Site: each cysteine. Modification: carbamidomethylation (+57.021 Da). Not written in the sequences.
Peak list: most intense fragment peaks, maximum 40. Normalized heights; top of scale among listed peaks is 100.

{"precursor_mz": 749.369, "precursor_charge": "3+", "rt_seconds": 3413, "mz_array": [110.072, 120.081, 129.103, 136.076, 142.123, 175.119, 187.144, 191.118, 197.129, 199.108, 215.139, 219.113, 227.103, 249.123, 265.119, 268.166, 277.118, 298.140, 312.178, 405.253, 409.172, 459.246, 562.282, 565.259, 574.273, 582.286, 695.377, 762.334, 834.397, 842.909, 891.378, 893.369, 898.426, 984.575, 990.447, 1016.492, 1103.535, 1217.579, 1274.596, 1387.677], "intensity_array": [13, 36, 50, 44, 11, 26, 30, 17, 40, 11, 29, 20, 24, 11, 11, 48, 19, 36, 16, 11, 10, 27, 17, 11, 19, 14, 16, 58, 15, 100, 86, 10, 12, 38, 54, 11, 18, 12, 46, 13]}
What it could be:
  LTAFEPEALGNLVEGMDFHR (prob. 0.99)
PTMs: none
Formula: C100H152N26O31S
Calculated monoisotopic mass: 2245.0838 Da
Explained intensity: 80%
Precursor neutral mass: 2245.085 Da
Ions assigned: 175.119 (y1); 312.178 (y2); 459.246 (y3); 574.273 (y4); 762.334 (y6); 891.378 (y7); 990.447 (y8); 1103.535 (y9); 1217.579 (y10); 1274.596 (y11); 1387.677 (y12); 842.909 (y15(2+)); 1016.492 (y18(2+)); 215.139 (b2); 562.282 (b5); 834.397 (y15-NH3(2+)); 898.426 (y16-H2O(2+)); 197.129 (b2-H2O); 268.166 (b3-H2O); 187.144 (a2); 191.118 (internal AF-CO); 199.108 (internal EP-CO); 219.113 (internal AF); 227.103 (internal EP); 249.123 (internal FE-CO); 277.118 (internal FE); 298.140 (internal PEA); 582.286 (internal PEALGN); 110.072 (imm(H)); 120.081 (imm(F))

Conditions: Sample organism: Homo sapiens. Peptides were fragmented with HCD.